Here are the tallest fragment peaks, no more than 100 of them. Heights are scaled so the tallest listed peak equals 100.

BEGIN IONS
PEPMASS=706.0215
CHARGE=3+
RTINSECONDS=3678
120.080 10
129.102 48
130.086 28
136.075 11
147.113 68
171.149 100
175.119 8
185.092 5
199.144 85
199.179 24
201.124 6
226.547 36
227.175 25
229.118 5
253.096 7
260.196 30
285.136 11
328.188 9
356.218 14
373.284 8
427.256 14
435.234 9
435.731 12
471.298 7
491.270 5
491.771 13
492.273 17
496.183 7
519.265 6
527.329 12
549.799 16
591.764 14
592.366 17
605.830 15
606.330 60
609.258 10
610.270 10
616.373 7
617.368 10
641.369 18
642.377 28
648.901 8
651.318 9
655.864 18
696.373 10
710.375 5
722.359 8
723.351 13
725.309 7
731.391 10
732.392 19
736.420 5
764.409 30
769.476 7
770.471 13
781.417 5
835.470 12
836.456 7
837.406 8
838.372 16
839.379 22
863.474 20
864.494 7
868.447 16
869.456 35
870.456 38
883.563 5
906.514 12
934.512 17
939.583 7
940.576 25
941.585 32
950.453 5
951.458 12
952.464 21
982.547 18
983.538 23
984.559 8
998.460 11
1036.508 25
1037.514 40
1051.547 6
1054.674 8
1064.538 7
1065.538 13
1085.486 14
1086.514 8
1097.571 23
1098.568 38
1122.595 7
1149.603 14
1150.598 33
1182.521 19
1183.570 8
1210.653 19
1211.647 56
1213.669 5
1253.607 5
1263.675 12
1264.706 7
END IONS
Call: YRAPYLVAPSGC(+57.02)AAYLSEK
Posterior probability: 90%
Chemical formula: C96H146N24O28S
Theoretical neutral mass: 2115.0459 Da
Precursor error: -1.5 ppm
Bonds covered: 9 of 18
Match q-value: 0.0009
Source protein: Hydro-lyase family enzyme, Fe-S type, tartrate/fumarate subfamily (Ferpe_0623, H9UB59)
Protein's organism: Fervidobacterium pennivorans
Observed mass: 2115.043 Da
Assignments: 129.102: y1-H2O, 130.086: y1-NH3, 136.075: Y immonium, 147.113: y1, 651.318: b5, 710.375: y6, 764.409: b6, 781.417: y7, 863.474: b7, 868.447: b16-H2O^2, 906.514: a8, 934.512: b8, 998.460: y9, 1085.486: y10, 1253.607: y12

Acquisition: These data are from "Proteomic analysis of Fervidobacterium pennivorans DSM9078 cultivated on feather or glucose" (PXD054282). The sample was prepared from Fervidobacterium pennivorans DSM 9078. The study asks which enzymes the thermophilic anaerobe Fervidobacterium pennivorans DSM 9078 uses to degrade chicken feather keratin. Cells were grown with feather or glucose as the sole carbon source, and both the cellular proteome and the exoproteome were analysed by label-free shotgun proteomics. Recorded for this sample: strain: DSM 9078; genome: CP003260. The digestion used trypsin. Instrument: Orbitrap Exploris 480.